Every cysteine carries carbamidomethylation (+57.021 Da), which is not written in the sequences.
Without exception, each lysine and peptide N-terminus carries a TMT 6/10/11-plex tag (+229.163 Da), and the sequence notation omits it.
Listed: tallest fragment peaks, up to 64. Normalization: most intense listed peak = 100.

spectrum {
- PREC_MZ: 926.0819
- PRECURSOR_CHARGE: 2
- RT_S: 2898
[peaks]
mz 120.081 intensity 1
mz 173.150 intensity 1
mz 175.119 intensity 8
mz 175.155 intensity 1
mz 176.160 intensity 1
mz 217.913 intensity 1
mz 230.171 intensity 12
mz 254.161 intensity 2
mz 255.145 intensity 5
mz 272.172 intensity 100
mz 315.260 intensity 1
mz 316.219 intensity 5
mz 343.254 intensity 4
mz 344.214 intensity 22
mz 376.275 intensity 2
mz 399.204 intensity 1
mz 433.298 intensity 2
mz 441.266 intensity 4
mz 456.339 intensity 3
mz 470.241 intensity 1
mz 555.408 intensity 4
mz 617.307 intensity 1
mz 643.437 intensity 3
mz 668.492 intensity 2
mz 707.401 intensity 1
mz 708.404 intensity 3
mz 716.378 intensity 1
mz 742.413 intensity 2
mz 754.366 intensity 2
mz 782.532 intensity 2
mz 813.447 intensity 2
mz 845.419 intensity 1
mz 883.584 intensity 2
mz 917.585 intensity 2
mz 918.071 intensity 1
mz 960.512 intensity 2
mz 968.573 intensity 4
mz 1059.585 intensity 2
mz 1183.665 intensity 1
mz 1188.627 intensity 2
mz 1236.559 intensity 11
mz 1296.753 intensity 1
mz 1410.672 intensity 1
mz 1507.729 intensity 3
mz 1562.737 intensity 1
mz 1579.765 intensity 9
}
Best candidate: ILVLNTPNNPLGK
Assignment confidence: 90%
Molecular formula: C79[13C]8H149N19[15N]2O22 | Error: +5.3 ppm | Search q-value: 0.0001 | Precursor neutral mass: 1850.149 Da
Fragment ions: y1 at 376.275, y2 at 433.298, y4 at 643.437, y7 at 968.573, y9 at 1183.665, y10 at 1296.753, b1 at 343.254, b2 at 456.339, b3 at 555.408, b4 at 668.492, b5 at 782.532, b6 at 883.584, a1 at 315.260, tag ion at 230.171
Looks chimeric with: NPPGFAFVEFEDPR/2 at m/z 925.97, with y1 at 175.119, y2 at 272.172, b2 at 441.266, b5 at 742.413, b6 at 813.447, b7 at 960.512, b8 at 1059.585, b9 at 1188.627, y12 at 1410.672, y13 at 1507.729, b12 at 1579.765

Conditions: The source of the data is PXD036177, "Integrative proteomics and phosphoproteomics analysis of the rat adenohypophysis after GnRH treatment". The sample was sourced from Rattus norvegicus. Conditions of this sample: material: adenohypophysis; multiplexed conditions: negative control and GnRH (gonadorelin) treated. Peptides were produced with trypsin as the protease. Run on Q Exactive HF, fragmented with HCD.